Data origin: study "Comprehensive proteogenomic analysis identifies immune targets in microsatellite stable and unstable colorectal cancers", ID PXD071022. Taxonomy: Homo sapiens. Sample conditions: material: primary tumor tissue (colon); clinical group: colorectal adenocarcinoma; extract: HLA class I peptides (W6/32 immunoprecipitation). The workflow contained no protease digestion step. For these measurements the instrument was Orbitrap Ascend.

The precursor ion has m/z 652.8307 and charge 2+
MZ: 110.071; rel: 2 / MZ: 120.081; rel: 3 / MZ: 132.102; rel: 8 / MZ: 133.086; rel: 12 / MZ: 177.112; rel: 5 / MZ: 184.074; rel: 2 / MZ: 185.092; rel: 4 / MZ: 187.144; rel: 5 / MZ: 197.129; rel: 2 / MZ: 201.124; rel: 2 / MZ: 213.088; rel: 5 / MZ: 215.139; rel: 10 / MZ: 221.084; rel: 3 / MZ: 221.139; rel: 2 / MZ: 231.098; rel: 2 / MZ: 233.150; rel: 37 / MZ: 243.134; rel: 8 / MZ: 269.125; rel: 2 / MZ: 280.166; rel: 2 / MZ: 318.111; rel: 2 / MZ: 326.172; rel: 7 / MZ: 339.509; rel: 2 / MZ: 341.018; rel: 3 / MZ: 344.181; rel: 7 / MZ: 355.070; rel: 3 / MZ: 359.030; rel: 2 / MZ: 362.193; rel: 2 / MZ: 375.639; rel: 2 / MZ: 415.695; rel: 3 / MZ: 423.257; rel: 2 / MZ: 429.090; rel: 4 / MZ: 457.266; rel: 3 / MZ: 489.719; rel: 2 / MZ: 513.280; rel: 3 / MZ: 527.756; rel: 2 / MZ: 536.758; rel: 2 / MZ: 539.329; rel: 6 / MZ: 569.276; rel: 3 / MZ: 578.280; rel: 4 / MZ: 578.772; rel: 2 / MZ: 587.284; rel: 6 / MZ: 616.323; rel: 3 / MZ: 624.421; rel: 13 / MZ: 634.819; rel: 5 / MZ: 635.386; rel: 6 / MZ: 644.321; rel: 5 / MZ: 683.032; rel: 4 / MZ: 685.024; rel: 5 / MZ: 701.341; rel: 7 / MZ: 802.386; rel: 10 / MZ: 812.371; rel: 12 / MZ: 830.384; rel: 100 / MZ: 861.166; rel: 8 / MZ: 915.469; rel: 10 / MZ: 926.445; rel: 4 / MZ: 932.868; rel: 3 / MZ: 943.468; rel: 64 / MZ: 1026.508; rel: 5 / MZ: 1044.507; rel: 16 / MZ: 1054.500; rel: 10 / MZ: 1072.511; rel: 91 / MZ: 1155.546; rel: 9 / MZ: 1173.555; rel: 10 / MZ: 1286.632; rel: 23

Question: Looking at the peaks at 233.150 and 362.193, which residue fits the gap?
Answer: It works out to 129.043, which fits glutamate (E) (residue mass 129.043).

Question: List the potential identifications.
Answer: ERLNMGEIETL
Estimated confidence: 99%
Alternative assignments: -

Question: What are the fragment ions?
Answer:
132.102 y1
213.088 internal ET-18
215.139 y2-18
231.098 internal ET
233.150 y2
243.134 internal EI
269.125 b2-17
318.111 internal MGE
344.181 y3-18
362.193 y3
415.695 b7^2+
457.266 y4-18
513.280 b4
527.756 b9-18^2+
536.758 b9^2+
578.280 b10-18^2+
578.772 b10-17^2+
587.284 b10^2+
616.323 a5
644.321 b5
701.341 b6
802.386 a7
812.371 b7-18
830.384 b7
915.469 a8
926.445 b8-17
943.468 b8
1054.500 b9-18
1072.511 b9
1155.546 b10-18
1173.555 b10

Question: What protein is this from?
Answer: GRB10-interacting GYF protein 2 (GIGYF2, Q6Y7W6), residues 1286 to 1296.

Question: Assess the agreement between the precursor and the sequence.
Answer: Calc. m/z 652.8294, error +2.0 ppm.

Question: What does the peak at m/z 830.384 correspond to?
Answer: The ion b7 gives the peak at m/z 830.384; it corresponds to the first 7 residues (ERLNMGE), charge 1+.

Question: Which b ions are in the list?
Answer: b4, b5, b6, b7, b8, b9 and b10.